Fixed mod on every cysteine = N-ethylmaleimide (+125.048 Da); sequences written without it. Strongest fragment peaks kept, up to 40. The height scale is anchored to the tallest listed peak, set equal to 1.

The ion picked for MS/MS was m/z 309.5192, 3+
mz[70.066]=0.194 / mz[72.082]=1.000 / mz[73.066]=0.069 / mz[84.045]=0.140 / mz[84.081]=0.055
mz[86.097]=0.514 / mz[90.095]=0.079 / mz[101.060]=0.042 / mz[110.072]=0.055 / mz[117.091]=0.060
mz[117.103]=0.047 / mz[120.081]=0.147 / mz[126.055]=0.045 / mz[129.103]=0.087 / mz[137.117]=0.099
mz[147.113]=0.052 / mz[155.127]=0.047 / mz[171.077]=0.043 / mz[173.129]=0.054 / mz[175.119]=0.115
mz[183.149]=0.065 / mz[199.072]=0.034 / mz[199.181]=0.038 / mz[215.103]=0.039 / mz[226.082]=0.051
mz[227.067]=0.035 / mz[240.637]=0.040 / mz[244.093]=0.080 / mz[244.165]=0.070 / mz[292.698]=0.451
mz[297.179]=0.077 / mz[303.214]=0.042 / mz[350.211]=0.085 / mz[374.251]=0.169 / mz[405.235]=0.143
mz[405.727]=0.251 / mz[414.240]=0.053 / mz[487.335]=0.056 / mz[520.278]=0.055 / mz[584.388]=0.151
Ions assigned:
175.119 → y1 +R
303.214 → y2 +K
374.251 → y3 +A
487.335 → y4 +I
584.388 → y5 +P
292.698 → y5(2+)
350.211 → y6(2+) +D
414.240 → y7(2+) +Q
405.235 → y7-H2O(2+)
405.727 → y7-NH3(2+)
244.093 → internal QD
70.066 → Imm-P
72.082 → Imm-V
84.045 → Imm-Q-NH3
84.081 → Imm-K-NH3
86.097 → Imm-L/I
Potential peptides:
1. VQDPIAKR | 99%
PTMs: none; Calculated monoisotopic mass: 925.5345 Da; Precursor error: +1.4 ppm; Explained intensity: 71%; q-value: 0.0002; Protein: Ribosome biogenesis protein NOP53 (CG1785, Q9W3C2); Location: 94-101

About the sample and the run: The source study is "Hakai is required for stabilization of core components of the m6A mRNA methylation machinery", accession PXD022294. Source organism: Drosophila melanogaster. Sample conditions: strain: S2R+; material: cells; silac mix: Hakai knockdown (heavy) vs lacZ control knockdown (light), forward. The sample was digested using trypsin. The spectra come from Q Exactive Plus, and fragmentation was by HCD.